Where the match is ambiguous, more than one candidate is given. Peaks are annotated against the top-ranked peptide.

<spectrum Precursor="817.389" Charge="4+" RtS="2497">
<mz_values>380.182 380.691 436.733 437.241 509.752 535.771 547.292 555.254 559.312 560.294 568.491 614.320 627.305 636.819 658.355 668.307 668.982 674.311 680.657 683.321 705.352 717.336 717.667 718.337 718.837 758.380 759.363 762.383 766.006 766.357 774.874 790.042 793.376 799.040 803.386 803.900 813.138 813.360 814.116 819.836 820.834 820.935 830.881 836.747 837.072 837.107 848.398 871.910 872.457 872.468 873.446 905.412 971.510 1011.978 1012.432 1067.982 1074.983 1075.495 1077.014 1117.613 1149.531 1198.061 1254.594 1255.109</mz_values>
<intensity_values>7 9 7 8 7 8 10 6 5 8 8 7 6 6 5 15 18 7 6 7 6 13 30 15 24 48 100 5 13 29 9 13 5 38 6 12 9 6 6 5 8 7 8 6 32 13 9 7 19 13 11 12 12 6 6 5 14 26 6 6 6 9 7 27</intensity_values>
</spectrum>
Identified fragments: y7^2+ at 380.182, y8^2+ at 436.733, b11^2+ at 535.771, y5 at 547.292, b6 at 555.254, b19^3+ at 674.311, y12^2+ at 705.352, y7 at 759.363, b22^3+ at 799.040, prec-17^4+ at 813.138, b23^3+ at 836.747, y8 at 872.457, y9 at 971.510, b20^2+ at 1074.983, b22^2+ at 1198.061, b23^2+ at 1254.594
What it could be:
1) HTGTASTSTLLSYHDSPTYQFVIPN[Deamidated]GSDIR - 0.70
Measured neutral mass: 3265.527 Da

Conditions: The sample is from Mycobacterium phage Bxb1. Pelleted phage particles lysed in 5% SDS/TEAB, S-trap trypsin digestion, desalting; nanoElute 2 with Aurora C18 column, 60 min gradient, timsTOF Pro 2 DDA-PASEF. Sample conditions: material: purified phage particles; extract: SDS lysate, S-trap tryptic digest. The enzyme used for digestion was trypsin. The mass spectrometer was timsTOF Pro 2.